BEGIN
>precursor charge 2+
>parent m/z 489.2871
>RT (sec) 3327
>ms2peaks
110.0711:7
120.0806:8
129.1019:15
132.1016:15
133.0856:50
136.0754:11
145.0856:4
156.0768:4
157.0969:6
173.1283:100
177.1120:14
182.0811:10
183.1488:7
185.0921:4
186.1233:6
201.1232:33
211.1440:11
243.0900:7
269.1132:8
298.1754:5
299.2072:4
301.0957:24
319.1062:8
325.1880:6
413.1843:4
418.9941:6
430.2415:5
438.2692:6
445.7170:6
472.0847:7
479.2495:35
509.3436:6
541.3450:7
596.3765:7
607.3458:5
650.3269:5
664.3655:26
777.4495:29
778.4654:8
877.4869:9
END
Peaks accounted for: {"y1": 182.0811, "y2": 269.1132, "y4": 479.2495, "y5": 607.3458, "y6": 664.3655, "y7": 777.4495, "b2": 201.1232, "b6": 596.3765, "a2": 173.1283, "int. PL-28": 183.1488, "int. GK": 186.1233, "int. PL": 211.1440, "int. PLS": 298.1754, "int. LGK": 299.2072, "Y immonium": 136.0754}
Potential peptides:
1) SLLGKPLSY 99%
PTMs: none
Intensity explained: 55%
Backbone bonds with an ion: 7 of 8
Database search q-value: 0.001
Protein match: Potassium voltage-gated channel subfamily KQT member 5 (KCNQ5, Q9NR82)
Location: 88-96
Measured neutral mass: 976.560 Da
Order not shown by the fragments: S1-L2

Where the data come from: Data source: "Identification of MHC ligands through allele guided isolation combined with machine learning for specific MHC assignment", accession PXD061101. The sample was taken from Homo sapiens. These peptides were analyzed without prior protease digestion. Instrument: Q Exactive, HCD.